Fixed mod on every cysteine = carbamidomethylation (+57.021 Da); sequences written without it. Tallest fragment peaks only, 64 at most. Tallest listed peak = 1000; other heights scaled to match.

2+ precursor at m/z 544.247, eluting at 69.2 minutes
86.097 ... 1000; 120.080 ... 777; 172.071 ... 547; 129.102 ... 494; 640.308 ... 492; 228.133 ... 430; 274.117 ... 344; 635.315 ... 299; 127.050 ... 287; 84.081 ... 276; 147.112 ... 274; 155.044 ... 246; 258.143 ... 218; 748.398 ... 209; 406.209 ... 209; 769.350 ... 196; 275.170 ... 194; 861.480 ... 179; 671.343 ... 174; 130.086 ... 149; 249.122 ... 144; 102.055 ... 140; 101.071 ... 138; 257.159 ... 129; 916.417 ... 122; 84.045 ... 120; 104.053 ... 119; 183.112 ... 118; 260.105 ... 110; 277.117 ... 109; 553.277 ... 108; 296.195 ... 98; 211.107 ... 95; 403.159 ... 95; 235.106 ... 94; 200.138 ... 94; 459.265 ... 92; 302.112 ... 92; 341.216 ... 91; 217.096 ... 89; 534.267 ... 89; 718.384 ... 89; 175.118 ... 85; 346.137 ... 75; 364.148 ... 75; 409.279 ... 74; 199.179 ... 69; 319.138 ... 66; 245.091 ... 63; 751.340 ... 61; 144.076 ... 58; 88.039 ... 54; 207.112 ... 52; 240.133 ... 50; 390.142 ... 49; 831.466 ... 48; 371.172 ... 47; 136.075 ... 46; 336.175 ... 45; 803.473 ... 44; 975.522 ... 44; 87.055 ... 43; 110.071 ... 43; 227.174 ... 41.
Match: GNFESFMQK [confident]
PTMs: none
Theoretical neutral mass: 1086.4804 Da
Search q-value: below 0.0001
Neutral mass: 1086.479 Da
Fragment ions:
86.097 ... 1000 <unassigned>; 120.080 ... 777 <F immonium>; 172.071 ... 547 <b2>; 129.102 ... 494 <y1-18>; 640.308 ... 492 <y5>; 228.133 ... 430 <unassigned>; 274.117 ... 344 <unassigned>; 635.315 ... 299 <unassigned>; 127.050 ... 287 <unassigned>; 84.081 ... 276 <K-17 immonium>; 147.112 ... 274 <y1>; 155.044 ... 246 <b2-17>; 258.143 ... 218 <y2-17>; 748.398 ... 209 <unassigned>; 406.209 ... 209 <y3>; 769.350 ... 196 <y6>; 275.170 ... 194 <y2>; 861.480 ... 179 <unassigned>; 671.343 ... 174 <unassigned>; 130.086 ... 149 <y1-17>; 249.122 ... 144 <unassigned>; 102.055 ... 140 <E immonium>; 101.071 ... 138 <Q immonium>; 257.159 ... 129 <y2-18>; 916.417 ... 122 <y7>; 84.045 ... 120 <E-18 immonium>; 104.053 ... 119 <M immonium>; 183.112 ... 118 <unassigned>; 260.105 ... 110 <unassigned>; 277.117 ... 109 <unassigned>; 553.277 ... 108 <y4>; 296.195 ... 98 <unassigned>; 211.107 ... 95 <unassigned>; 403.159 ... 95 <unassigned>; 235.106 ... 94 <unassigned>; 200.138 ... 94 <unassigned>; 459.265 ... 92 <unassigned>; 302.112 ... 92 <b3-17>; 341.216 ... 91 <unassigned>; 217.096 ... 89 <unassigned>; 534.267 ... 89 <unassigned>; 718.384 ... 89 <unassigned>; 175.118 ... 85 <unassigned>; 346.137 ... 75 <internal FES-18>; 364.148 ... 75 <internal FES>; 409.279 ... 74 <unassigned>; 199.179 ... 69 <unassigned>; 319.138 ... 66 <b3>; 245.091 ... 63 <unassigned>; 751.340 ... 61 <y6-18>; 144.076 ... 58 <a2>; 88.039 ... 54 <unassigned>; 207.112 ... 52 <unassigned>; 240.133 ... 50 <unassigned>; 390.142 ... 49 <unassigned>; 831.466 ... 48 <unassigned>; 371.172 ... 47 <unassigned>; 136.075 ... 46 <unassigned>; 336.175 ... 45 <unassigned>; 803.473 ... 44 <unassigned>; 975.522 ... 44 <unassigned>; 87.055 ... 43 <N immonium>; 110.071 ... 43 <unassigned>; 227.174 ... 41 <unassigned>.
Probably mixed in: LNLLTCQVK, 2+, precursor 544.81. Ions: b2 228.133, b3 341.216, y4 534.267, y5 635.315, y6 748.398, y7 861.480, y8 975.522

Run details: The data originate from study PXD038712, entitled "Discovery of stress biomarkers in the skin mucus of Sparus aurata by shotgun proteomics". Sample origin: Sparus aurata. The sample: material: skin mucus; treatment: hypoxia. Proteolysis: trypsin. Measured on Q Exactive.